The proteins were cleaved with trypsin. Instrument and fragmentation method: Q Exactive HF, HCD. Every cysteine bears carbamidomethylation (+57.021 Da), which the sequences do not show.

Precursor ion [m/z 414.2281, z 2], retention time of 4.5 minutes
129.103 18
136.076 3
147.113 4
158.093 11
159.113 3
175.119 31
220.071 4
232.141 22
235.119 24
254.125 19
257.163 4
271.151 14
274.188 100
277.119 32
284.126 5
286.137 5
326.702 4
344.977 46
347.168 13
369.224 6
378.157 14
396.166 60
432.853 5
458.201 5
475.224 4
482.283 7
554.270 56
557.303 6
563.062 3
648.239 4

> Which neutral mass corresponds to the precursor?
826.442 Da, i.e. (m/z − 1.00728) × 2.

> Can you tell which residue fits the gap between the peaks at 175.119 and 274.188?
That is a gap of 99.069, so it matches valine (V) (residue mass 99.068).

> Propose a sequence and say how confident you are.
NRPADVR
Match probability: 85%
Other contenders: something unlisted (confidence 15%)

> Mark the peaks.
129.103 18 ?
136.076 3 ?
147.113 4 ?
158.093 11 y1-NH3
159.113 3 ?
175.119 31 y1
220.071 4 ?
232.141 22 ?
235.119 24 ?
254.125 19 b2-NH3
257.163 4 y2-NH3
271.151 14 b2
274.188 100 y2
277.119 32 ?
284.126 5 internal PAD
286.137 5 ?
326.702 4 ?
344.977 46 ?
347.168 13 ?
369.224 6 ?
378.157 14 ?
396.166 60 ?
432.853 5 ?
458.201 5 ?
475.224 4 ?
482.283 7 ?
554.270 56 b5
557.303 6 y5
563.062 3 ?
648.239 4 ?

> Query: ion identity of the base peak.
m/z 274.188 is assigned as y2, that is, the last 2 residues (VR), charge 1+.

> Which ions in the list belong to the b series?
b2 and b5.